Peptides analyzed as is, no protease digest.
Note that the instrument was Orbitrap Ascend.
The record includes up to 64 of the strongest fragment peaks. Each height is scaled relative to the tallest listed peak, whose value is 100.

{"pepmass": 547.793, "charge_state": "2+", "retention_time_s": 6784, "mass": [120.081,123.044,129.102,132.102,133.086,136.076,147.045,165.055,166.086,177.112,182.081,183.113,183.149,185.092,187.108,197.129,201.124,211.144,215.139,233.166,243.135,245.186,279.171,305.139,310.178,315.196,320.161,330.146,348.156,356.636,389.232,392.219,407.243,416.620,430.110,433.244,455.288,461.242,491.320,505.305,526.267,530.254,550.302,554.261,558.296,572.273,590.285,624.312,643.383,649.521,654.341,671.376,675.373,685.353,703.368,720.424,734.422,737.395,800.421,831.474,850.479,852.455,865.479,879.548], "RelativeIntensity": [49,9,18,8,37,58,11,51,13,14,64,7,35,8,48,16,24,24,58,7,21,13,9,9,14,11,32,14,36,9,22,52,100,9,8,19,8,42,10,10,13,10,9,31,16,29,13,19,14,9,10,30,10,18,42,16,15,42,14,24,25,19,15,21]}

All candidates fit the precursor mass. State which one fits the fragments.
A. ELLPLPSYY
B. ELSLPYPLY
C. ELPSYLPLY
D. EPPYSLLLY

ELPSYLPLY, option C. Counting the matched b and y ions gives 3 for A, 6 for B, 8 for C and 2 for D.

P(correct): 99%
Ion assignments: imm. Y 136.076, y1 182.081, a2 215.139, b2 243.135, internal PSY-H2O 330.146, internal PSY 348.156, y3 392.219, internal LPSY 461.242, y4 505.305, internal PSYLP 558.296, b5-H2O 572.273, b5 590.285, internal PSYLPL 671.376, a6 675.373, b6-H2O 685.353, b6 703.368, y6-H2O 737.395, b7 800.421, y7 852.455